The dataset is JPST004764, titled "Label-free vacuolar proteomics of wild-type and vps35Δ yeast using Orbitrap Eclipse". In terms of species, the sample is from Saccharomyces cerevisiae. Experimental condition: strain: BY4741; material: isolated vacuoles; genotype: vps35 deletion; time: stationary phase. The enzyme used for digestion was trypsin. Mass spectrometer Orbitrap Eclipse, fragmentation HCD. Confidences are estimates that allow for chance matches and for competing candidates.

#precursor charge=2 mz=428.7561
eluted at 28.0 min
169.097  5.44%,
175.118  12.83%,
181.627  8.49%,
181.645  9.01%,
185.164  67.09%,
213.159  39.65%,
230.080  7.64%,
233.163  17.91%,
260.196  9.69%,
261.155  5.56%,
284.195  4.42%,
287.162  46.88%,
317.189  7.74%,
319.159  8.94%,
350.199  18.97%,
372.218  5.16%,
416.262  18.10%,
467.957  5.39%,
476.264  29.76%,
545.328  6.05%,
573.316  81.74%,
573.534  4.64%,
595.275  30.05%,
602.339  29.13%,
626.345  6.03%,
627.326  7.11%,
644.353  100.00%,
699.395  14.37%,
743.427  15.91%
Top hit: LVAPGMIR, very high
Mods: none
Theoretical neutral mass: 855.5000 Da
Precursor mass error: -2.8 ppm
Intensity explained: 67%
Cleavages seen: 5 of 7
Protein: DUB-associated factor 1 (DUF1, Q99247)
Order not shown by the fragments: G5-I7
Explained peaks:
int AP: 169.097
y1: 175.118
a2: 185.164
b2: 213.159
b3: 284.195
y5(2+): 287.162
y7(2+): 372.218
y4: 476.264
y5: 573.316
y6-NH3: 627.326
y6: 644.353
y7: 743.427